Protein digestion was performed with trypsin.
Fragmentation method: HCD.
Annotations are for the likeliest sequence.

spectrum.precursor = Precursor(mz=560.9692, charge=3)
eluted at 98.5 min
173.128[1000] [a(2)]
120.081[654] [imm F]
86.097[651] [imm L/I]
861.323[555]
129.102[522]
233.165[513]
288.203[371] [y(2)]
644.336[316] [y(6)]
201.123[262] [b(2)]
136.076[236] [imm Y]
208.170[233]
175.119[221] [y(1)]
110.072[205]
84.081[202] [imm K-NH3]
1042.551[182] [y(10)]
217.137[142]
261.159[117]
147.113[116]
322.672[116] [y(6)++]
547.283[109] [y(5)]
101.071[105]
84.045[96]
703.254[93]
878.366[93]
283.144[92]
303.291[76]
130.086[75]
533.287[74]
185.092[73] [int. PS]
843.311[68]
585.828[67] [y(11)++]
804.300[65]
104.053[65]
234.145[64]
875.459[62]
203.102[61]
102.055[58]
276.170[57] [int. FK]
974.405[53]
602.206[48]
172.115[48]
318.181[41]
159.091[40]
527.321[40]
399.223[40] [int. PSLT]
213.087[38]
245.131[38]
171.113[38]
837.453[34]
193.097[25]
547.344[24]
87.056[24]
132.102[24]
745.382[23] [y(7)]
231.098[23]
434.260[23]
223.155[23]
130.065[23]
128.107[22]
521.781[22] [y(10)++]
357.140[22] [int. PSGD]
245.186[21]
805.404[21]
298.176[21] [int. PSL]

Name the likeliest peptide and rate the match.
TVYFKPSLTPSGDLR, 99%
Likely interfering peptide: FLGTTC(mmts)YDR, 2+, precursor 561.24. Ions: b(2) 261.159, b(3) 318.181, y(4) 602.206, y(5) 703.254, y(6) 804.300, y(7) 861.323, y(8) 974.405